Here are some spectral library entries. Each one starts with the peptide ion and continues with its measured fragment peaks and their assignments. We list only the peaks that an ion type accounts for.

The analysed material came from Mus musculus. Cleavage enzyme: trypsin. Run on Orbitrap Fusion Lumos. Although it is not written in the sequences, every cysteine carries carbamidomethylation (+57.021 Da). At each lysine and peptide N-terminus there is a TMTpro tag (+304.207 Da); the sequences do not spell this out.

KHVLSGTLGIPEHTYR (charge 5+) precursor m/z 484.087
(110.072,48%) = H immonium
(175.120,10%) = y_1
(199.108,6%) = internal PE-CO
(227.103,5%) = internal PE
(228.099,4%) = internal SGT-H2O
(239.115,3%) = internal HT
(246.109,5%) = internal SGT
(267.110,3%) = internal EH
(272.161,3%) = internal GTL
(279.644,4%) = y_4-H2O^2
(288.649,8%) = y_4^2
(292.198,16%) = b_2^3
(305.216,4%) = intact tag
(325.221,5%) = b_3^3
(338.184,5%) = y_2
(362.916,4%) = b_4^3
(364.165,3%) = internal PEH
(369.264,41%) = b_1^2
(391.925,3%) = b_5^3
(401.698,14%) = y_6^2
(410.935,4%) = b_6^3
(437.793,100%) = b_2^2
(439.230,13%) = y_3
(487.328,24%) = b_3^2
(543.870,8%) = b_4^2
(559.270,4%) = y_4-NH3
(576.291,25%) = y_4
(615.898,7%) = b_6^2
(657.415,11%) = b_7-H2O^2
(666.422,6%) = b_7^2
(705.333,14%) = y_5
(751.474,5%) = b_9^2
(784.372,4%) = y_6-H2O
(785.364,6%) = y_6-NH3
(802.387,63%) = y_6
(915.470,3%) = y_7
(972.492,12%) = y_8
Probability correct: 0.99

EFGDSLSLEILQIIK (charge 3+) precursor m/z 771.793
(101.071,13%) = Q immonium
(120.081,21%) = F immonium
(201.125,18%) = internal SL
(242.151,17%) = internal LQ
(451.322,58%) = y_1
(564.404,100%) = y_2
(677.487,33%) = y_3
(753.377,40%) = b_4
(822.404,23%) = b_5-H2O
(953.495,34%) = b_6
(1022.517,72%) = b_7-H2O
(1040.525,31%) = b_7
(1282.655,31%) = b_9
Probability correct: 0.99

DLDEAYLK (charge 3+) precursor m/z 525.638
(102.055,16%) = E immonium
(136.076,100%) = Y immonium
(305.217,8%) = intact tag
(420.245,22%) = b_1
(451.321,69%) = y_1
(533.327,14%) = b_2
(564.406,40%) = y_2
(648.355,53%) = b_3
(727.469,7%) = y_3
(749.406,15%) = a_4
(777.396,63%) = b_4
(820.440,7%) = a_5
(848.436,35%) = b_5
Probability correct: 0.99

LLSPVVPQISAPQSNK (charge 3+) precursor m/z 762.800
(101.071,23%) = Q immonium
(305.215,82%) = intact tag
(339.202,19%) = internal PQI
(390.307,23%) = a_1
(418.302,65%) = b_1
(439.252,13%) = y_5^2
(451.324,100%) = y_1
(531.387,24%) = b_2
(565.369,30%) = y_2
(618.417,91%) = b_3
(652.398,58%) = y_3
(786.543,21%) = a_5
(814.551,88%) = b_5
(877.502,57%) = y_5
(913.601,62%) = b_6
Probability correct: 0.99